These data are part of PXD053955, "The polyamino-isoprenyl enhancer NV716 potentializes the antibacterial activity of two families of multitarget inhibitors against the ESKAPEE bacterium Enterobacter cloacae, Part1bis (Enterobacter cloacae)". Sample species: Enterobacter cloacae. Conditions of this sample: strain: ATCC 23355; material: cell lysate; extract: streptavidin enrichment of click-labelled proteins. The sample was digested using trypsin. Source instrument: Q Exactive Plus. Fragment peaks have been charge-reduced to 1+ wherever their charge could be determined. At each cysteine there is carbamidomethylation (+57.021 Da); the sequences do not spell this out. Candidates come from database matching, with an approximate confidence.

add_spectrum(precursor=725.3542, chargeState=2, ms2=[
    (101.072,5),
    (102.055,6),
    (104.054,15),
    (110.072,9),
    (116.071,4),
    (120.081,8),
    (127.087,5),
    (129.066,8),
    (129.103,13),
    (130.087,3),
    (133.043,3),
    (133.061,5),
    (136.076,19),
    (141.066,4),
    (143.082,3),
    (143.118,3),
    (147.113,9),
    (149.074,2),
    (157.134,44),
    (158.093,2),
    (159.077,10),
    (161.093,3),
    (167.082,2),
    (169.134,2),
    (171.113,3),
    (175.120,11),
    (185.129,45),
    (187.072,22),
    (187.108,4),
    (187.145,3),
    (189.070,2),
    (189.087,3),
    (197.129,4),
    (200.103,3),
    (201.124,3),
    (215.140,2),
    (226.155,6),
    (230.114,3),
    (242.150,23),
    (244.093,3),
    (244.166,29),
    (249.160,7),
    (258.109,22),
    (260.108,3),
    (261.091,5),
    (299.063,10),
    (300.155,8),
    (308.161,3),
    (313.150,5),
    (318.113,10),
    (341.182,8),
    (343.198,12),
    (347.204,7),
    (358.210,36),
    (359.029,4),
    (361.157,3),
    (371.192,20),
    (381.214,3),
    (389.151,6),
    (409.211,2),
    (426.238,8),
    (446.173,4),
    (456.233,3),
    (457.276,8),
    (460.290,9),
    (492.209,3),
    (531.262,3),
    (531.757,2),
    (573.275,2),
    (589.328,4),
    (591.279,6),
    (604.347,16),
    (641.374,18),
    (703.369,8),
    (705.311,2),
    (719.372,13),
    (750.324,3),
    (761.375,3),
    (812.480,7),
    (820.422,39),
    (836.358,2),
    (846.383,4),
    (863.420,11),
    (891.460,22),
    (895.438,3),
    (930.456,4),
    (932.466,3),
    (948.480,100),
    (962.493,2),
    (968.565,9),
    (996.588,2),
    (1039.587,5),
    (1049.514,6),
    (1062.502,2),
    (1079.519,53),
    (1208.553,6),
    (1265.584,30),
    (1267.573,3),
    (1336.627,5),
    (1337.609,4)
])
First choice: LAGEMGATDFVNPK (firm, 99%)
Mods: none | Error: -2.1 ppm | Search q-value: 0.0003
Labelled peaks: 948.48 (y9), 1079.52 (y10), 185.13 (b2), 157.13 (a2), 820.42 (y7), 358.21 (y3), 1265.58 (y12), 244.17 (y2), 242.15 (b3), 258.11 (AGE internal), 187.07 (GE internal), 891.46 (y8), 371.19 (b4), 604.35 (y5), 104.05 (immonium M), 719.37 (y6), 129.10 (y1-H2O), 343.20 (a4), 159.08 (GE-CO internal), 318.11 (GEM internal), 147.11 (y1), 457.28 (y4), 129.07 (AG internal), 341.18 (y3-NH3), 120.08 (immonium F), 389.15 (AGEM internal), 1208.55 (y11), 226.16 (y2-H2O), 102.06 (immonium E), 261.09 (EM internal), 1336.63 (y13), 101.07 (AG-CO internal), 260.11 (MGA internal), 230.11 (GAT internal), 130.09 (y1-NH3), 531.26 (y10-H2O++), 361.16 (MGAT internal), 189.07 (MG internal), 1062.50 (y10-NH3)